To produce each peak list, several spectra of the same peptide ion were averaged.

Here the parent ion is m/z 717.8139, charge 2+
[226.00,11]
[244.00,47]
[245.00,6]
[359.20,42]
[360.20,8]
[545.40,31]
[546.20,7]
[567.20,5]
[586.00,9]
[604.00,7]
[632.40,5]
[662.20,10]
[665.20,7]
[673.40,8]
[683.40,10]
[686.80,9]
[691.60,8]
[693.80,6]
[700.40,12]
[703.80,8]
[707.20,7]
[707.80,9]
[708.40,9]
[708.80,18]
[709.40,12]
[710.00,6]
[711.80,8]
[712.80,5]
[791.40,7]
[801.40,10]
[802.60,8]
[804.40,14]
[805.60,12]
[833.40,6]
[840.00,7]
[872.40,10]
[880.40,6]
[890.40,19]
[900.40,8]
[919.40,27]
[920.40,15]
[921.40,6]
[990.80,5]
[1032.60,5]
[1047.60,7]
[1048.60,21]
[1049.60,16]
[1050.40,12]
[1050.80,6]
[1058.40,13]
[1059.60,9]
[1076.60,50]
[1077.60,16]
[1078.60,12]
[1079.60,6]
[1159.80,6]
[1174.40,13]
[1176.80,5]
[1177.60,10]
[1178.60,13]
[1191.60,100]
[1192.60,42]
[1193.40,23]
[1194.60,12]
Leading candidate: SGLEEDC(cam)VWDPK
Probability: 0.99
Formula: C61H91N15O23S | Monoisotopic mass: 1433.6133 Da | Bonds covered: 8 of 11 | Order not fixed by the main ion series: S1-L3, P11-K12
Identified fragments: 1191.60 = b10, 1076.60 = b9, 244.00 = y2, 359.20 = y3, 1192.60 = b10 isotope, 545.40 = y4, 919.40 = y7, 1048.60 = y8, 890.40 = b8, 708.80 = p-H2O++, 1049.60 = y8 isotope, 1077.60 = b9 isotope, 920.40 = y7 isotope, 804.40 = y6, 1058.40 = b9-H2O, 872.40 = b8-H2O, 1177.60 = y9, 1059.60 = b9-H2O isotope, 360.20 = y3 isotope, 791.40 = b7

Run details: The origin of the sample is Danio rerio. Fragmentation was done with CID. MS2 resolution: low (0.5 m/z tolerance).